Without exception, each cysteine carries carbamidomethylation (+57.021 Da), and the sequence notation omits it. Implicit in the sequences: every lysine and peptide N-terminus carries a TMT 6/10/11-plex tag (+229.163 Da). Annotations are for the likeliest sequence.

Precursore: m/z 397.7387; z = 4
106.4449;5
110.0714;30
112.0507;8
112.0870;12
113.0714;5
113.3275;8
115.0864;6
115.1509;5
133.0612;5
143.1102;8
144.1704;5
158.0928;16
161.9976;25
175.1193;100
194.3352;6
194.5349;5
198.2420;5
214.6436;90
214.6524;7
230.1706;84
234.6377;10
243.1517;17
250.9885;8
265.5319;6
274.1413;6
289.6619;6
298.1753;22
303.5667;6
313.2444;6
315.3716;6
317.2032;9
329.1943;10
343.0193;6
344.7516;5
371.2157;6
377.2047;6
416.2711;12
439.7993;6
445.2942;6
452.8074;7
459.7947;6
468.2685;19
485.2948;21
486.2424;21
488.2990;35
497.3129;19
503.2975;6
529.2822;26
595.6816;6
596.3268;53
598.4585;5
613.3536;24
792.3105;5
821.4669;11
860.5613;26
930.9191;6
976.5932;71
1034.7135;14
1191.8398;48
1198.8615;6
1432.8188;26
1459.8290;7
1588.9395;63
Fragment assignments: 112.0870 R-NH3 immonium, 158.0928 y1-NH3, 175.1193 y1, 230.1706 tag ion, 234.6377 y4-NH3 2+, 243.1517 y4 2+, 317.2032 b1, 371.2157 y3-NH3, 416.2711 b2, 468.2685 y4-NH3, 485.2948 y4, 488.2990 b5 2+, 596.3268 y5-NH3, 613.3536 y5, 860.5613 b4
Suggested sequence: SVSKDQPGRR
Reliability: secure
Elemental formula: C61[13C]8H120N20[15N]2O20 | Calculated monoisotopic mass: 1586.9258 Da | Mass error: -0.1 ppm | Cleavages seen: 6 of 9 | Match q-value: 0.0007 | Source protein: Coiled-coil domain-containing protein 137 (CCDC137, Q6PK04) | Residues: 215-224 | Measured neutral mass: 1586.926 Da | Order not fixed by the main ion series: S3-K4, P7-R9

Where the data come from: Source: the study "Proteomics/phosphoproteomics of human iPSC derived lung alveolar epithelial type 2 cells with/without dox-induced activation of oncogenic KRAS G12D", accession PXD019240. The sample material stems from Homo sapiens. Experimental condition: strain: iPSC line with NKX2-1 GFP and SFTPC tdTomato reporters; material: iPSC-derived alveolar epithelial type 2 cells; genotype: doxycycline-inducible KRAS G12D in AAVS1; extract: whole proteome; tmt mix: doxycycline vs vehicle. Peptides were produced with trypsin as the protease. The peptides were measured on Q Exactive HF-X. Peaks come from MaxQuant's processed lists, in which most multiply charged fragments are given as 1+.